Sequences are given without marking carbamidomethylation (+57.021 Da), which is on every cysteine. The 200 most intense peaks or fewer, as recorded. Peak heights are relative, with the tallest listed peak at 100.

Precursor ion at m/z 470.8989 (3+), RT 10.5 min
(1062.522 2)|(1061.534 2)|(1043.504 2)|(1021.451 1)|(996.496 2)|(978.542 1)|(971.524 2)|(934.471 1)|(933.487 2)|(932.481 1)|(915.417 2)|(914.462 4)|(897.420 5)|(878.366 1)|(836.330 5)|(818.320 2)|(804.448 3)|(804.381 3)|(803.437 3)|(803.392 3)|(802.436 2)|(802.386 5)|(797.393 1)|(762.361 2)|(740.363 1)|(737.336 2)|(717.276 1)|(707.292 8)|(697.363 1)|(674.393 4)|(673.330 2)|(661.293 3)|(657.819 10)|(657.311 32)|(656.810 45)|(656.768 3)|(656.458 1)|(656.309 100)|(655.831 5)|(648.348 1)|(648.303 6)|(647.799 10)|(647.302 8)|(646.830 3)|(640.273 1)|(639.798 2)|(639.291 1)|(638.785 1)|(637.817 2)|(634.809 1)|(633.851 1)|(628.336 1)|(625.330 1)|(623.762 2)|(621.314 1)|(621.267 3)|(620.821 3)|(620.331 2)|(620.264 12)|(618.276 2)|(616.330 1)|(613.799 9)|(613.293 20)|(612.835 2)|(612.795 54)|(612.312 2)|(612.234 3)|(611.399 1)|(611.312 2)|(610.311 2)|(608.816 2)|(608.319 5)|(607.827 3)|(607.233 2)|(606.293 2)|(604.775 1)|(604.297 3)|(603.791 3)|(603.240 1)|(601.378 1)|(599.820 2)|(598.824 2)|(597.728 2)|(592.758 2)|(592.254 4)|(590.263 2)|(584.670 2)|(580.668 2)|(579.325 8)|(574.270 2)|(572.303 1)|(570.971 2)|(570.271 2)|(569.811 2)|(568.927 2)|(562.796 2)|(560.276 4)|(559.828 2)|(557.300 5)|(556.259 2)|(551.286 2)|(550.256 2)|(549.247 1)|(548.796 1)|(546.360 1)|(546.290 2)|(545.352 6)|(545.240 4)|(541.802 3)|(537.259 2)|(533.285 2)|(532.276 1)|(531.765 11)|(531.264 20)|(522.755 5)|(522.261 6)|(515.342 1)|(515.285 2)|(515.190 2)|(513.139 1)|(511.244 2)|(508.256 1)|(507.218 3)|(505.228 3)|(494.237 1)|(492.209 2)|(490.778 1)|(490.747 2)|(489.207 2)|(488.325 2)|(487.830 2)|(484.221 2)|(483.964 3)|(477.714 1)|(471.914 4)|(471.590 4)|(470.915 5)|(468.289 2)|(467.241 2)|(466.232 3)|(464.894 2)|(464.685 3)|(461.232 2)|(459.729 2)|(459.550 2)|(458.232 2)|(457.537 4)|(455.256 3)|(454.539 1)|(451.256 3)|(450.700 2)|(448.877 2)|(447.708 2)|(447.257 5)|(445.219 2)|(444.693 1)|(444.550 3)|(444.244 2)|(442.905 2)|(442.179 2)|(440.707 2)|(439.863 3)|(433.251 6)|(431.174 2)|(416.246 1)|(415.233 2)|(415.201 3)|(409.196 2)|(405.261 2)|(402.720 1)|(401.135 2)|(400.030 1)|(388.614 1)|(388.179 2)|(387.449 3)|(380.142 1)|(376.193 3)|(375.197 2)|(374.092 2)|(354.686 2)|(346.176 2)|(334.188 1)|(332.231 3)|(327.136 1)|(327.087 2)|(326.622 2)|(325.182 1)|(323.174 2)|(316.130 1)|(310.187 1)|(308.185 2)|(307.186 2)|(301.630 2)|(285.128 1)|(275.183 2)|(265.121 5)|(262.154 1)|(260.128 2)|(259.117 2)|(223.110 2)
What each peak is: 332.231 y3, 380.142 SYE internal, 458.232 y8-17^2, 464.894 precursor-18^3, 488.325 y4, 522.261 y9-18^2, 522.755 y9-17^2, 531.264 y9^2, 531.765 y9^2 13C, 545.352 y5, 546.360 y5 13C, 603.791 y10-18^2, 604.297 y10-18^2 13C, 612.795 y10^2, 613.293 y10^2 13C, 613.799 y10^2 13C2, 647.302 y11-18^2, 647.799 y11-17^2, 648.303 y11-17^2 13C, 656.309 y11^2, 656.810 y11^2 13C, 657.311 y11^2 13C2, 674.393 y6, 803.437 y7, 914.462 y8-18, 932.481 y8, 1043.504 y9-18
Assignment: VSYEEEEGRKGK
Estimated confidence: 0.99
Intensity explained: 48%
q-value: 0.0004

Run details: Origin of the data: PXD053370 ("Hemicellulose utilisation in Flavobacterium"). The analysed material came from Flavobacterium sp. F52. Experimental condition: strain: DSM2064 (UW101); material: whole cells; medium: minimal A medium with glucose. The protein sample was treated with trypsin for digestion. The peptides were measured on Orbitrap Fusion.